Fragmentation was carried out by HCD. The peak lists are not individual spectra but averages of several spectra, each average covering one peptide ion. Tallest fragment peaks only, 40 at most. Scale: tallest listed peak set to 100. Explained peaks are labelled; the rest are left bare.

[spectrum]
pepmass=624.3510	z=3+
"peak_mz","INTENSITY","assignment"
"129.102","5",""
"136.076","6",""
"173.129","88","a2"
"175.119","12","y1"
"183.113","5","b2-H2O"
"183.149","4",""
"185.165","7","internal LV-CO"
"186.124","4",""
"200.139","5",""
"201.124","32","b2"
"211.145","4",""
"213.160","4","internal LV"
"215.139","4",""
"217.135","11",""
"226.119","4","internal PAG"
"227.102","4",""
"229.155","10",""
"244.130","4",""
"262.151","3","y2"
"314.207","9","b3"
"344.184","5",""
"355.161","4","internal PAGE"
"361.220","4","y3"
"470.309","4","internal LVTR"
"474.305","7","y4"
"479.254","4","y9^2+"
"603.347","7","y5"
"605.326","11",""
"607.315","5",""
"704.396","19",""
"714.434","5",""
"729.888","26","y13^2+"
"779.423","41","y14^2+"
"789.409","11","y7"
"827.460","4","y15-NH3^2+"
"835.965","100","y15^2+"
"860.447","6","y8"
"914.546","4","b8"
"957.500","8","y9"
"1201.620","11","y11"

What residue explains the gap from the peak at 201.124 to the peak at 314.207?
Spacing 113.083 -> leucine or isoleucine (L/I), residue mass 113.084.

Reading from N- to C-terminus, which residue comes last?
Residue: arginine (R).

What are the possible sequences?
SILVTRPFPAGEELVSR
How sure: very strong

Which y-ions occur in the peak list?
y1, y2, y3, y4, y5, y7, y8, y9, y11, y13, y14 and y15.

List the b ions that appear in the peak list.
b2, b3 and b8.